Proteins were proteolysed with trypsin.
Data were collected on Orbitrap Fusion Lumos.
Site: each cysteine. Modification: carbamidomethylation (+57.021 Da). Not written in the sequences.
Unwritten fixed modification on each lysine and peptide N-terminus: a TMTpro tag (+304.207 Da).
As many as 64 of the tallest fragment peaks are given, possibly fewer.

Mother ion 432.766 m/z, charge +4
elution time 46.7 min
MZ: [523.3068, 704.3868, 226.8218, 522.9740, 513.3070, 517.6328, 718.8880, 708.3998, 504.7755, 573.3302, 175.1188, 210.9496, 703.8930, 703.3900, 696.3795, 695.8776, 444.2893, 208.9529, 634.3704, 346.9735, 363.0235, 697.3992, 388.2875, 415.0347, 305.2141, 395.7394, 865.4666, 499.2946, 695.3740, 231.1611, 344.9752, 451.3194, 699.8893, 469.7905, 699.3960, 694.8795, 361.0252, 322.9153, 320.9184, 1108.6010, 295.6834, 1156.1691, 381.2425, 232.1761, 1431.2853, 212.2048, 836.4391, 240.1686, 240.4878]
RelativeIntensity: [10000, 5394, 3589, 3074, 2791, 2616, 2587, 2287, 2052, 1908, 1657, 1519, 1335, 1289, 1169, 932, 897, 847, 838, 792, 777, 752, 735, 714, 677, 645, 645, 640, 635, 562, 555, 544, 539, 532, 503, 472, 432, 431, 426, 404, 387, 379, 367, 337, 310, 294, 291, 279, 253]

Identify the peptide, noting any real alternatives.
REISMSIKR
Probability: 99%

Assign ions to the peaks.
  513.3070 y6^2
  504.7755 b6^2
  573.3302 b2-NH3
  175.1188 y1
  634.3704 y8^2
  305.2141 intact tag
  395.7394 b4^2
  231.1611 b1^2
  469.7905 y5^2
  295.6834 b2^2

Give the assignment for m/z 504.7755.
The annotation at m/z 504.7755 is b6^2, which stands for the first 6 residues (REISMS), charge 2+.

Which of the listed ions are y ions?
y1, y5, y6 and y8.

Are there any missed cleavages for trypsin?
It contains 2, located after R1 and K8.

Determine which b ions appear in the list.
b1, b2, b4 and b6.